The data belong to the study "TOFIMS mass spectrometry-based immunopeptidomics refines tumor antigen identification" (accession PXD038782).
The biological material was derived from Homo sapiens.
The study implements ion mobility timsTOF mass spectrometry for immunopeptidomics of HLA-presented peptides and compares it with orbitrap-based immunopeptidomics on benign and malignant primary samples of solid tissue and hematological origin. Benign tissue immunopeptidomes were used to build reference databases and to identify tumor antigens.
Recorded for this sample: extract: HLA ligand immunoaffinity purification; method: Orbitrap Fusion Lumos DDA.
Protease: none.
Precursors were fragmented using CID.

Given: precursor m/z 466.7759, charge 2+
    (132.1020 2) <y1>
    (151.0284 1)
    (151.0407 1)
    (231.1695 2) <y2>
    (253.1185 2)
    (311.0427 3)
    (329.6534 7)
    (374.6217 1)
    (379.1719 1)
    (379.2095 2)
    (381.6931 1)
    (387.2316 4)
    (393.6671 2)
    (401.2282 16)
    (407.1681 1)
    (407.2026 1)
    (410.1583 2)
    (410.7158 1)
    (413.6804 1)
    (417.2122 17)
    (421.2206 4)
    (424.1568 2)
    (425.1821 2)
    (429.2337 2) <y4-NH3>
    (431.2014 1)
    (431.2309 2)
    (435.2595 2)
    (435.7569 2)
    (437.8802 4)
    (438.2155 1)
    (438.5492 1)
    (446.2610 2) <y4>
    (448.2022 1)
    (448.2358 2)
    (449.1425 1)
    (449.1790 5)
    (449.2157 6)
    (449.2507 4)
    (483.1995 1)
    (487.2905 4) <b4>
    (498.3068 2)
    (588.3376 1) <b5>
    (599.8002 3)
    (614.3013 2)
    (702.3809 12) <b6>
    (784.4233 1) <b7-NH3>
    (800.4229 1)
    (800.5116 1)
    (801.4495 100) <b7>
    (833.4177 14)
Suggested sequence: IPYITNVL [very likely, 95%]
Modifications: none | Calculated mass: 931.5379 Da | Mass error: -0.7 ppm | Explained intensity: 50% | Protein match: Clathrin heavy chain 1 (CLTC, Q00610) | Residues: 335-342 | Residues whose order the peaks leave open: I1-I4